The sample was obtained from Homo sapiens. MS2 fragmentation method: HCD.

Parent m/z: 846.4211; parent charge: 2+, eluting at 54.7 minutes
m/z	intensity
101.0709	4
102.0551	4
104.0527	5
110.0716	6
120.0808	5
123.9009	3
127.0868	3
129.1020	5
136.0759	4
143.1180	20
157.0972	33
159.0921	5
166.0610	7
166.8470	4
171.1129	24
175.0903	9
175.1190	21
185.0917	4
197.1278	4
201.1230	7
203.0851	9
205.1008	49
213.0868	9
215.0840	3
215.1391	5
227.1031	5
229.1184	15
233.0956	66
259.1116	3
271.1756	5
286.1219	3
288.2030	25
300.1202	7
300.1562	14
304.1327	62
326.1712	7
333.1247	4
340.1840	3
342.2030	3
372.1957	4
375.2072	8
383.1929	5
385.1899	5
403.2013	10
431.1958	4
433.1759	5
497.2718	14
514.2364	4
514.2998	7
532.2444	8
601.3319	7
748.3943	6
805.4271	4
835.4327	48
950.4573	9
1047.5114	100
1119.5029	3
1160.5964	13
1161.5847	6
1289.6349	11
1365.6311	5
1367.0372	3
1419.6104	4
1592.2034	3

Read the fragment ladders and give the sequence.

Precursor (2+) at m/z 846.4211: neutral mass 1690.828 Da.

y fragments, read from the C-terminus, starting with one water and one proton (19.018):
y1 175.1190: +156.1012 = R
y2 288.2030: +113.0840 = L/I
y4 514.2998: +226.0968 = tentatively E + P, order unknown
y5 601.3319: +87.0321 = S
y6 748.3943: +147.0624 = F
y7 835.4327: +87.0384 = S
y8 950.4573: +115.0246 = D
y9 1047.5114: +97.0541 = P
y10 1160.5964: +113.0850 = L/I
y11 1289.6349: +129.0385 = E
From the end of the y ladder to the whole peptide (MH+): 402.20 = an unresolved gap

b ladder (N-terminus first), start = proton (1.007):
b2 233.0956: +232.0883 = tentatively M + T, order unknown
b3 304.1327: +71.0371 = A
b4 403.2013: +99.0686 = V
b5 532.2444: +129.0431 = E

What the steps support is <gap 232.0883>AVELPDSFS<gap 226.0968>LR; they leave the rest open. Any L could be I.

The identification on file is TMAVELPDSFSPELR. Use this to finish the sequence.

TM weighs 232.088, for the gap of 232.0883.
PE weighs 226.095, for the gap of 226.0968.
The peptide's calculated mass is 1690.824 Da.

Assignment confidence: 0.99
Fragment annotation:
m/z 175.1190: y1
m/z 288.2030: y2
m/z 514.2998: y4
m/z 601.3319: y5
m/z 748.3943: y6
m/z 835.4327: y7
m/z 950.4573: y8
m/z 1047.5114: y9
m/z 1160.5964: y10
m/z 1289.6349: y11
m/z 233.0956: b2
m/z 304.1327: b3
m/z 403.2013: b4
m/z 532.2444: b5
m/z 271.1756: y2-NH3
m/z 497.2718: y4-NH3
m/z 215.0840: b2-H2O
m/z 286.1219: b3-H2O
m/z 385.1899: b4-H2O
m/z 514.2364: b5-H2O
m/z 205.1008: a2
m/z 375.2072: a4
m/z 143.1180: int AV-CO
m/z 157.0972: int SP-CO
m/z 171.1129: int AV
m/z 175.0903: int MA-CO
m/z 185.0917: int SP
m/z 201.1230: int VE-CO
m/z 203.0851: int MA
m/z 213.0868: int PD
m/z 227.1031: int PE
m/z 229.1184: int VE
m/z 300.1202: int PDS
m/z 300.1562: int AVE
m/z 326.1712: int LPD
m/z 340.1840: int ELP
m/z 342.2030: int VEL
m/z 431.1958: int MAVE
m/z 102.0551: imm E
m/z 104.0527: imm M
m/z 120.0808: imm F